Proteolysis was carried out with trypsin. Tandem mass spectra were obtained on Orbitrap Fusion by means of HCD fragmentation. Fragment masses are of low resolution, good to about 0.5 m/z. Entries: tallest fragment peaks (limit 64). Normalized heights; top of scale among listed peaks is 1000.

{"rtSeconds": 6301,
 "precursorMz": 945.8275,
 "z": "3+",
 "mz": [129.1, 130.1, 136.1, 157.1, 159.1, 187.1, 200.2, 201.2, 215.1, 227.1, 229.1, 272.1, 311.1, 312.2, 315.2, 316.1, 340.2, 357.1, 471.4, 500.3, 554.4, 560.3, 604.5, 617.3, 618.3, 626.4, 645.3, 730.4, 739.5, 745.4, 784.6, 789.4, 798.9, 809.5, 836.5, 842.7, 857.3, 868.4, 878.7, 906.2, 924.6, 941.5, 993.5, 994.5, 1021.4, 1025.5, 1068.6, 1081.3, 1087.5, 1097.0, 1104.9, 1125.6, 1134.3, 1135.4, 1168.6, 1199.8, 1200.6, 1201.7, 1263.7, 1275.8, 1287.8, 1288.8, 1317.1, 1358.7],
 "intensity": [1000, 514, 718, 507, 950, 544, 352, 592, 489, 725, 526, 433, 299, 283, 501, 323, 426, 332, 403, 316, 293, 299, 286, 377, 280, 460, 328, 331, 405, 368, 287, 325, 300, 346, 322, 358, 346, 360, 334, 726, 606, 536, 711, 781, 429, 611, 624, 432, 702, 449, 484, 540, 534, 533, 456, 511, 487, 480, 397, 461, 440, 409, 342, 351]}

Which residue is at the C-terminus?
K (lysine).

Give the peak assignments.
560.3: y4
617.3: y5
730.4: y6
1087.5: y9
1287.8: y11
1358.7: y12
857.3: y15++
906.2: y16++
604.5: y16+++
1021.4: y18++
842.7: y22+++
311.1: b2
1025.5: b8
626.4: b10++
739.5: b12++
129.1: y1-H2O
136.1: Imm-Y
159.1: Imm-W
1288.8: y11 isotope

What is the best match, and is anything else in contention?
M[Oxidation]YKENITEPEILASLDELIGRWAK
Estimated confidence: confident

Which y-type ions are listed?
y4, y5, y6, y9, y11, y12, y15, y16, y18 and y22.

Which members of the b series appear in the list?
b2, b8, b10 and b12.

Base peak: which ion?
Ion: y1-H2O. m/z: 129.1. Corresponds to the last residue (K), charge 1+ after loss of water.